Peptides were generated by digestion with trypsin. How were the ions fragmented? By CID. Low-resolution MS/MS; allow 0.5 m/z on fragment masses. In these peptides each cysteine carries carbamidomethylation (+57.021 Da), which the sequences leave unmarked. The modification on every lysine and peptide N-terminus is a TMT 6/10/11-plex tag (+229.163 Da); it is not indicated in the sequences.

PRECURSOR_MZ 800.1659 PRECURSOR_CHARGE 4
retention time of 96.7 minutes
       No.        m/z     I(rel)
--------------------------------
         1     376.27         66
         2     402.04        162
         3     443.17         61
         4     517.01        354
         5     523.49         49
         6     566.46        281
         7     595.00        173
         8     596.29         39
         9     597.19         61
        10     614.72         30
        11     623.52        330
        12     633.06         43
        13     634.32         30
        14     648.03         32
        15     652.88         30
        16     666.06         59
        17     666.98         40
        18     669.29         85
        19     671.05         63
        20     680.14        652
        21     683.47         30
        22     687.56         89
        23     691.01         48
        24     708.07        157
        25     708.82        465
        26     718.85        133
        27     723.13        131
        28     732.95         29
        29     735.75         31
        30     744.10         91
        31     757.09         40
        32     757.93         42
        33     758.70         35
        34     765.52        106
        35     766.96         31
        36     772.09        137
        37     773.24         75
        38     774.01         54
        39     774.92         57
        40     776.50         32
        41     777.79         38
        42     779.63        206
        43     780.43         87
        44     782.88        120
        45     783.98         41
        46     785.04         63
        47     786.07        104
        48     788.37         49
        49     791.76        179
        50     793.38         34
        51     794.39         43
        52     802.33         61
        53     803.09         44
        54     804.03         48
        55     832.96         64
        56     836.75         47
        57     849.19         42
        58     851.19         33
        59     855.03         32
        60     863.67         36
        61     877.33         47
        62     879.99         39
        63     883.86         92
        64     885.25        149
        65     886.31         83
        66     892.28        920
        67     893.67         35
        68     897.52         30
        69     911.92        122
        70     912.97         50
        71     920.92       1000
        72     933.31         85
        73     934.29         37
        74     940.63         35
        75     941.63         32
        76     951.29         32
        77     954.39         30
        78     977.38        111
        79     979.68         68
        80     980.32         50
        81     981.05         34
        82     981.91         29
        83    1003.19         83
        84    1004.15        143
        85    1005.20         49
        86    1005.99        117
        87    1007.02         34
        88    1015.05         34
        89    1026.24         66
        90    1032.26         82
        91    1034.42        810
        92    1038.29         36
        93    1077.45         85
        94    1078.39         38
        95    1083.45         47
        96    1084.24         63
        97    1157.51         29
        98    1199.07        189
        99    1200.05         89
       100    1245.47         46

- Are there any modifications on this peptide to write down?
  No, none.

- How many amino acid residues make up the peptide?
  30 amino acid residues.

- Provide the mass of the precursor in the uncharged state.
  3196.634 Da. Working: subtract the proton mass 1.00728 from the m/z, then multiply by 4.

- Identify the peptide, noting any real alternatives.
  EAGGIDLFVGGIGPDGHIAFNEPGSSLVSR
Probability correct: 99%
Not ruled out: none close

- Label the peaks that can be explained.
  402.04 -> y8 2+ or a2, 517.01 -> b8 2+, 566.46 -> b9 2+, 595.00 -> b10 2+ or y17 3+, 623.52 -> b11 2+, 680.14 -> b12 2+, 786.07 -> y15 2+, 802.33 -> y8, 892.28 -> y17 2+, 920.92 -> y18 2+, 977.38 -> y19 2+, 1005.99 -> y20 2+, 1034.42 -> y21 2+, 1077.45 -> b20 2+, 1199.07 -> b22 2+

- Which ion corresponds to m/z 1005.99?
  m/z: 1005.99 | Ion: y20 2+ | Description: the last 20 residues (GIGPDGHIAFNEPGSSLVSR), charge 2+

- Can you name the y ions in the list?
  y8, y15, y17, y18, y19, y20 and y21.

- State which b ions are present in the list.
  b8, b9, b11, b12, b20 and b22.

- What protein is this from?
  Glucosamine-6-phosphate deaminase 2 (Gnpda2, Q9CRC9), residues 127 to 156.